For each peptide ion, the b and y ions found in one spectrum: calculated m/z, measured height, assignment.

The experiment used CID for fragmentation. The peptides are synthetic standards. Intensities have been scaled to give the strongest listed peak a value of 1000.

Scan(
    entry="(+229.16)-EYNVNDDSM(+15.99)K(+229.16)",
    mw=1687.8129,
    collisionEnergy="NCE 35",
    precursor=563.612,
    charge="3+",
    productMz=[262.159,305.675,359.213,363.189,376.276,420.702,477.724,522.276,523.311,527.258,610.343,636.319,725.370,735.387,840.397,849.430,954.440,964.457,1079.484],
    intensity=[75,300,175,100,775,250,1000,250,700,225,525,275,375,525,325,100,625,50,25],
    label=["y2++","y3++","b1","y4++","y1","y5++","y6++","b2","y2","y7++","y3","b3","y4","b4","y5","b5","y6","b6","b7"]
)

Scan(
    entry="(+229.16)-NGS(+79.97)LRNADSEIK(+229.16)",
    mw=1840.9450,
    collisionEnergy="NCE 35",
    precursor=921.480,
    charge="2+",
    productMz=[344.213,376.276,476.234,489.360,569.266,581.325,612.782,618.402,637.867,677.304,705.434,733.846,749.877,820.461,837.418,891.498,951.461,1005.541,1022.498,1137.525,1161.642,1274.727,1353.600,1466.684,1498.746],
    intensity=[20,190,10,140,20,10,10,30,40,10,1000,610,40,80,60,180,10,80,70,500,50,140,50,60,20],
    label=["b1","y1","b6++","y2","b8++","y8++","b9++","y3","y9++","b10++","y4","b11++","y11++","y5","b5","y6","b6","y7","b7","b8","y8","y9","b10","b11","y11"]
)

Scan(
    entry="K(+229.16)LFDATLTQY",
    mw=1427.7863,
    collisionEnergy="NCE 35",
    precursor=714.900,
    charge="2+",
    productMz=[310.140,402.744,411.187,453.268,471.349,509.810,524.271,560.334,618.418,624.363,625.319,696.356,733.445,804.482,811.383,905.529,958.452,1018.613,1119.661],
    intensity=[100,20,190,120,270,200,60,150,60,1000,320,80,50,70,20,160,20,470,250],
    label=["y2","b5++","y3","b6++","b2","b7++","y4","b8++","b3","b9++","y5","y6","b4","b5","y7","b6","y8","b7","b8"]
)

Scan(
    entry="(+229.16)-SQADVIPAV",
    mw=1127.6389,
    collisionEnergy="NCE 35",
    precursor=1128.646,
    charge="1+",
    productMz=[445.261,516.298,631.325,730.393,843.477,940.530,1011.567],
    intensity=[10,20,220,360,1000,20,70],
    label=["b2","b3","b4","b5","b6","b7","b8"]
)

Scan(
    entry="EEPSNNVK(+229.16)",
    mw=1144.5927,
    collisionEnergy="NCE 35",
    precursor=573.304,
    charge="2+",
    productMz=[356.145,376.276,443.177,444.261,475.344,508.782,557.220,589.387,671.263,703.430,770.332,887.515],
    intensity=[10,220,30,1000,90,60,110,50,20,20,30,40],
    label=["b3","y1","b4","y6++","y2","y7++","b5","y3","b6","y4","b7","y6"]
)

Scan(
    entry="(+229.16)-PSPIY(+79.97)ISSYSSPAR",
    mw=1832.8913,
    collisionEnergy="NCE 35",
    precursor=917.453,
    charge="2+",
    productMz=[327.223,343.209,384.188,414.255,430.241,511.308,517.273,605.761,624.392,662.303,680.336,710.829,754.345,767.368,854.400,867.422,967.484,980.506,1067.538,1154.570,1210.514,1317.633,1323.598,1404.665,1420.651,1491.697,1507.683,1588.750,1659.787],
    intensity=[20,340,30,550,220,20,270,20,200,50,260,70,20,220,540,690,240,320,80,30,170,70,110,50,1000,30,120,20,220],
    label=["b1","y3","y7++","b2","y4","b3","y5","y10++","b4","y11++","y6","y12++","y13++","y7","y8","b5","y9","b6","b7","b8","y10","b9","y11","b10","y12","b11","y13","b12","b13"]
)

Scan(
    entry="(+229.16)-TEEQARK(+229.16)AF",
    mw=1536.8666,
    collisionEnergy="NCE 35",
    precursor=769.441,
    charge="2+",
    productMz=[331.218,411.263,460.260,472.754,475.293,539.814,589.303,594.381,604.335,651.383,686.901,717.362,750.482,788.399,821.519,944.500,949.578,1078.621,1207.663,1301.758],
    intensity=[80,10,220,30,190,400,310,280,110,250,1000,150,90,70,100,190,270,240,140,10],
    label=["b1","y5++","b2","b6++","y6++","y7++","b3","y3","y8++","b7++","b8++","b4","y4","b5","y5","b6","y6","y7","y8","b7"]
)

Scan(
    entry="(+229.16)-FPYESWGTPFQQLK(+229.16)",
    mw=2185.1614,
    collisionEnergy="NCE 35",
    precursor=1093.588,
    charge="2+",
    productMz=[376.276,377.239,474.291,489.360,617.418,637.355,745.477,766.397,853.429,856.946,892.545,989.598,1039.509,1096.530,1147.667,1197.578,1333.747,1420.779,1441.699,1549.821,1569.758,1697.816,1712.885,1809.937,1810.900],
    intensity=[170,250,20,110,160,80,90,350,200,20,50,1000,160,50,440,420,180,260,50,80,60,40,30,420,440],
    label=["y1","b1","b2","y2","y3","b3","y4","b4","b5","y12++","y5","y6","b6","b7","y8","b8","y9","y10","b10","y11","b11","b12","y12","y13","b13"]
)

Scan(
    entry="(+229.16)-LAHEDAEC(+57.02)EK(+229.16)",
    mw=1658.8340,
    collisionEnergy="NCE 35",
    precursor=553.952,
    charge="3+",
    productMz=[253.163,276.179,333.178,340.700,343.254,376.276,397.699,398.214,414.291,433.732,490.731,498.253,505.318,578.269,642.790,659.301,665.349,680.393,794.392,795.420,865.429,866.457,980.456,995.500],
    intensity=[20,150,140,150,50,490,70,820,210,640,70,1000,590,360,330,30,750,60,290,160,200,130,110,80],
    label=["y2++","b3++","y3++","b4++","b1","y1","y4++","b5++","b2","b6++","y6++","b7++","y2","b8++","b9++","y9++","y3","b4","y4","b5","y5","b6","y6","b7"]
)

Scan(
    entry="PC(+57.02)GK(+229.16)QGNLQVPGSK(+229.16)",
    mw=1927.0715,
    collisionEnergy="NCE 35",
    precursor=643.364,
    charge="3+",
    productMz=[258.091,309.195,315.112,336.689,358.729,376.276,400.718,463.308,486.250,520.329,542.792,606.821,617.382,628.862,656.356,672.370,704.882,716.450,733.393,776.909,800.429,836.001,844.509,857.450,957.593,971.493,1084.577,1128.657,1311.704],
    intensity=[10,40,10,10,20,60,20,40,60,50,110,210,1000,50,390,80,30,110,20,20,50,30,40,10,10,20,10,30,10],
    label=["b2","y4++","b3","b4++","y5++","y1","b5++","y2","b7++","y3","b8++","b9++","y4","y10++","b10++","b4","b11++","y5","b12++","b13++","b5","y12++","y6","b6","y7","b7","b8","y9","b10"]
)

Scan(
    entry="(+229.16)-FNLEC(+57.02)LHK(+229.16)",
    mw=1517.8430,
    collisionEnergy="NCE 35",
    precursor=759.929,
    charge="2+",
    productMz=[376.276,377.239,393.728,458.250,491.282,513.335,514.792,571.813,604.366,626.419,733.408,786.449,893.439,915.492,1006.523,1028.576,1142.619,1143.582],
    intensity=[490,180,10,30,200,490,90,60,200,210,1000,350,370,310,380,170,270,440],
    label=["y1","b1","y4++","y5++","b2","y2","y6++","y7++","b3","y3","b4","y4","b5","y5","b6","y6","y7","b7"]
)

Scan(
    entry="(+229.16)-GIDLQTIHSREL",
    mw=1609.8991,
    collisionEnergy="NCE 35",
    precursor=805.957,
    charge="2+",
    productMz=[287.192,400.276,417.246,428.238,504.278,515.303,554.322,597.838,606.323,628.387,641.337,662.865,675.888,740.409,754.421,756.445,855.468,857.493,970.577,983.527,1096.611,1107.636,1194.668,1211.638,1324.722],
    intensity=[80,100,50,10,90,1000,70,50,20,90,200,30,270,430,80,140,110,140,160,120,890,80,40,120,30],
    label=["b1","b2","y3","y7++","y4","b3","b8++","b9++","y10++","b4","y5","y11++","b10++","b11++","y6","b5","y7","b6","b7","y8","y9","b8","b9","y10","y11"]
)